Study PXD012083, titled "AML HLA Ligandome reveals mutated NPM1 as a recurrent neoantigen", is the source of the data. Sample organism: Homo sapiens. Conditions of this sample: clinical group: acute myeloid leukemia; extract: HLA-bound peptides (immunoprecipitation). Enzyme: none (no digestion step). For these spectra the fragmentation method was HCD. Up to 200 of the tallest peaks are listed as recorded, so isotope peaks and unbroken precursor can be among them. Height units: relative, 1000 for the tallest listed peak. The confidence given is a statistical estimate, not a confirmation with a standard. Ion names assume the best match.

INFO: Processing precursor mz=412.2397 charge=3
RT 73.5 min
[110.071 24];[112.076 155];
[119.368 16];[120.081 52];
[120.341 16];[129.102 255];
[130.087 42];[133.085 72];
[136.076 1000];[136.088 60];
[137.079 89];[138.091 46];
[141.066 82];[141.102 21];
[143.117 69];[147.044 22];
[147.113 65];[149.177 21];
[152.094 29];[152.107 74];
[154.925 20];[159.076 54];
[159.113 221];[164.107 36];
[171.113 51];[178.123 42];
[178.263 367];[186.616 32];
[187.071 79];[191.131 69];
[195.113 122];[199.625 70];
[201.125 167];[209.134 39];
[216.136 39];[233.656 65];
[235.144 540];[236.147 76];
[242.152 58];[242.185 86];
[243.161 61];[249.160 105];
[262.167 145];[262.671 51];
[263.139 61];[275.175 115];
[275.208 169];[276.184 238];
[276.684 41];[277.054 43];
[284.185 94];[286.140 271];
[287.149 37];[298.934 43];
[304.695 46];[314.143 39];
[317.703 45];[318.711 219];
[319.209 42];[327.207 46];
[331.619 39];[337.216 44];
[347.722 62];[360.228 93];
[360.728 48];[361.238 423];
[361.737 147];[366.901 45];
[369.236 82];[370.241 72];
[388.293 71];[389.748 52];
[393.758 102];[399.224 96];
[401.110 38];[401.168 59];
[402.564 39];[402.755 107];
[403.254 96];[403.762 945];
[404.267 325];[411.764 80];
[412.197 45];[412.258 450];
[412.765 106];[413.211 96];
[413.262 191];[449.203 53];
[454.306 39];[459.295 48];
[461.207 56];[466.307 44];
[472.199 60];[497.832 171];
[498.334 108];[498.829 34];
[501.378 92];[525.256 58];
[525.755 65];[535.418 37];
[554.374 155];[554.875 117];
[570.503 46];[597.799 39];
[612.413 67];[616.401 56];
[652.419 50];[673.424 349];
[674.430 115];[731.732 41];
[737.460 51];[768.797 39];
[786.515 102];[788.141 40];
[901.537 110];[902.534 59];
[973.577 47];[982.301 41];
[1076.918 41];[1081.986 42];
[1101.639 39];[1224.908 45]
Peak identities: y1 = 147.113, y2 = 275.208, y3 = 388.293, y4 = 501.378, y5 = 616.401, y6 = 673.424, y6^2 = 337.216, y7 = 786.515, y7^2 = 393.758, y8 = 901.537, b2 = 263.139, b4 = 449.203, y1-H2O = 129.102, y1-NH3 = 130.087, a2 = 235.144, internal-VAD = 286.140, internal-VADL = 399.224, internal-DLGD = 401.168, Y immonium = 136.076, Y immonium 13C = 137.079, a2 13C = 236.147, y6 13C = 674.430, y8 13C = 902.534
What it could be: {"YVADLGDILKK": "almost certain, 99%"}
Mods: none | Formula: C57H95N13O17 | Calculated mass: 1233.6969 Da | Bond coverage: 9 of 10 | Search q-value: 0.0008 | From protein: Ornithine decarboxylase (ODC1, P11926) | Taxon: Homo sapiens